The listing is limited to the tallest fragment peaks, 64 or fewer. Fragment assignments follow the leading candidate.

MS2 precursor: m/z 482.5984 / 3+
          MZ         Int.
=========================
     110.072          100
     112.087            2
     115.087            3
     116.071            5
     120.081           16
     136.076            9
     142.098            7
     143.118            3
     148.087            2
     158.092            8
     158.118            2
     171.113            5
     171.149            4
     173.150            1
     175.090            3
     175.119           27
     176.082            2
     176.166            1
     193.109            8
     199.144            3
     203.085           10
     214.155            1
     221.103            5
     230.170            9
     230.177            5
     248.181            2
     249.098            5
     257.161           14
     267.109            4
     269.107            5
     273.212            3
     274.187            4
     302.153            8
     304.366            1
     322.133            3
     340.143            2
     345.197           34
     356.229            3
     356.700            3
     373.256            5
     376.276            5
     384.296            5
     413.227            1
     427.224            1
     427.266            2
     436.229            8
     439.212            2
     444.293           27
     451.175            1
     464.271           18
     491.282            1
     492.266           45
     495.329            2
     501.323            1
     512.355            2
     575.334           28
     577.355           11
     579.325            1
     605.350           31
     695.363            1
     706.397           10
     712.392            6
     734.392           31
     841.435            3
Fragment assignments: [(110.072, "imm(H)"), (112.087, "imm(R-NH3)"), (120.081, "imm(F)"), (143.118, "AV-CO internal"), (158.092, "y1-NH3"), (171.113, "AV internal"), (171.149, "VV-CO internal"), (175.090, "MA-CO internal"), (175.119, "y1"), (199.144, "VV internal"), (203.085, "MA internal"), (230.170, "whole tag"), (249.098, "EH-H2O internal"), (257.161, "y2-NH3"), (267.109, "EH internal"), (269.107, "HM internal"), (274.187, "y2"), (302.153, "MAV internal"), (340.143, "HMA internal"), (345.197, "b1"), (356.229, "y3-NH3"), (356.700, "y6++"), (373.256, "y3"), (427.224, "b5-H2O++"), (427.266, "y4-NH3"), (436.229, "b5++"), (439.212, "HMAV internal"), (444.293, "y4"), (464.271, "a2"), (492.266, "b2"), (575.334, "y5"), (577.355, "a3"), (605.350, "b3"), (695.363, "y6-NH3"), (706.397, "a4"), (712.392, "y6"), (734.392, "b4"), (841.435, "y7")]
Top candidate: [TMT6plex]-DFLEHMAVVR
Chance of being right: 99%
Other contenders: nothing close
Theoretical neutral mass: 1444.7700 Da; Backbone bonds with an ion: 9 of 9; Measured neutral mass: 1444.773 Da; Residues whose order the peaks leave open: none

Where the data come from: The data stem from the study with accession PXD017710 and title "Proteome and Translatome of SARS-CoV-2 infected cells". Source organism: Homo sapiens. Sample conditions: run type: fraction series; material: cells; fraction: 5. Enzymatic digestion was performed using trypsin. Measured on Q Exactive HF (HCD).